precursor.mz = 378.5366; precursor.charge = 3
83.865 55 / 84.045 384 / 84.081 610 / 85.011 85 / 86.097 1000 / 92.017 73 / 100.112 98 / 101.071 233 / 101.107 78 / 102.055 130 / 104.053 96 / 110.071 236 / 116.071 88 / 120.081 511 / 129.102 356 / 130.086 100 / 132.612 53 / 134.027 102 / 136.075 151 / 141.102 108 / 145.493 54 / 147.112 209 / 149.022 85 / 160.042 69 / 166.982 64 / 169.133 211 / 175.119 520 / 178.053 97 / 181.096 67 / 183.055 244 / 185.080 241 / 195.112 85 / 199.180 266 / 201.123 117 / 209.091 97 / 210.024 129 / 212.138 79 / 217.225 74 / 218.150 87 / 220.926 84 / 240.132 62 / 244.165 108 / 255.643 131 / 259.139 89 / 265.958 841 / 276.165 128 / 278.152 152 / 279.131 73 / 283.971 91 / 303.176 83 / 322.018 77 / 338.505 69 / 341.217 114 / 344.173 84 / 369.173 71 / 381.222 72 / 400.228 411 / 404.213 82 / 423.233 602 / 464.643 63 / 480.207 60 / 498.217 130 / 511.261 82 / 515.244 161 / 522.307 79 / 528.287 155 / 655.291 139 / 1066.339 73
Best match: KEEQPVFTR
Match probability: 99%
Mass error: +0.3 ppm; Intensity explained: 32%; Measured neutral mass: 1132.588 Da; Stretches of unproven order: K1-Q4
Annotated peaks: 175.12: y1+, 276.17: y2+, 423.23: y3+, 522.31: y4+, 515.24: b4+, 259.14: y2-NH3+, 240.13: b2-H2O+, 369.17: b3-H2O+, 498.22: b4-NH3+, 101.11: a1+, 84.05: imm. E-H2O, 84.08: imm. K-NH3, 101.07: imm. Q, 102.06: imm. E, 120.08: imm. F

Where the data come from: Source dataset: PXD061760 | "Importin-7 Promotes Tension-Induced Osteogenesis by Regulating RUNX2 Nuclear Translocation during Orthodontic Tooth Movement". In terms of species, the sample is from Rattus norvegicus. Recorded for this sample: material: bone marrow mesenchymal stem cells (lysate); pull-down: anti-IPO7 antibody; extract: immunoprecipitate. The peptides come from proteins digested with trypsin. The instrument was Q Exactive. The software merged each recognised isotope cluster into one peak at charge 1.